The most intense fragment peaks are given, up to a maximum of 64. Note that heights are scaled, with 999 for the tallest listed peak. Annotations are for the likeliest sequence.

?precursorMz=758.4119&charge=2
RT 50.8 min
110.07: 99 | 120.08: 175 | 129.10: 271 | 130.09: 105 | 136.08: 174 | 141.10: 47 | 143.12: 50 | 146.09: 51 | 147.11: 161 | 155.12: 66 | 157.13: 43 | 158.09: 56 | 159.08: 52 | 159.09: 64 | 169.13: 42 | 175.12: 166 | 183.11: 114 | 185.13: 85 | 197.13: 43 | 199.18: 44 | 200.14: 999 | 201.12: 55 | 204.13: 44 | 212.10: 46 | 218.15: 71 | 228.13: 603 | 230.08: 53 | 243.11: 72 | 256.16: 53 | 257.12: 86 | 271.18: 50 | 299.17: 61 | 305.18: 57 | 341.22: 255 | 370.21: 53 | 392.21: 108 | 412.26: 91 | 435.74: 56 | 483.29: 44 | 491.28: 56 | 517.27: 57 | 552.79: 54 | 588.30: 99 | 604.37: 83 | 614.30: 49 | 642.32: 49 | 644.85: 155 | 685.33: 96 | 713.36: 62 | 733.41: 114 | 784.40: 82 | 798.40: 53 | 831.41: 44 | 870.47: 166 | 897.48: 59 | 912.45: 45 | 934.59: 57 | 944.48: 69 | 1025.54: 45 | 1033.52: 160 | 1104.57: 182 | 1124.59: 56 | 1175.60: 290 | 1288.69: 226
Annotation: 147.11 [y1 +K], 218.15 [y2 +A], 305.18 [y3 +S], 392.21 [y4 +S], 491.28 [y5 +V], 604.37 [y6 +L], 733.41 [y7 +E], 870.47 [y8 +H], 435.74 [y8^2], 1033.52 [y9 +Y], 517.27 [y9^2], 1104.57 [y10 +A], 552.79 [y10^2], 1175.60 [y11 +A], 588.30 [y11^2], 1288.69 [y12 +L], 644.85 [y12^2], 228.13 [b2 +NI], 341.22 [b3 +L], 412.26 [b4 +A], 483.29 [b5 +A], 912.45 [b8 +YHE], 1025.54 [b9 +L], 129.10 [y1-18], 130.09 [y1-17], 201.12 [y2-17], 200.14 [a2], 157.13 [int(LA-28)], 159.08 [int(SA)], 185.13 [int(LA)], 256.16 [int(LAA)], 110.07 [Imm-H], 136.08 [Imm-Y]
Proposed peptides: {"NILAAYHELVSSAK": "very high, 99%"}
Elemental formula: C68H110N18O21
Calculated mass: 1514.8093 Da
Precursor error: -0.0 ppm
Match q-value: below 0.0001
Observed mass: 1514.809 Da

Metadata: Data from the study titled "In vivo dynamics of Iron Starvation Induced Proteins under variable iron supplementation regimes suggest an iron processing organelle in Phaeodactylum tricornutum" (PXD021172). The biological source of the sample is Phaeodactylum tricornutum. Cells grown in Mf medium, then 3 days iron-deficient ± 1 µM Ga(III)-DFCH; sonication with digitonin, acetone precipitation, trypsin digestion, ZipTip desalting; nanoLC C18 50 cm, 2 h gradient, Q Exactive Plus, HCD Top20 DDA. Conditions of this sample: material: cells. Peptides were generated by digestion with trypsin. Data acquired on Q Exactive Plus.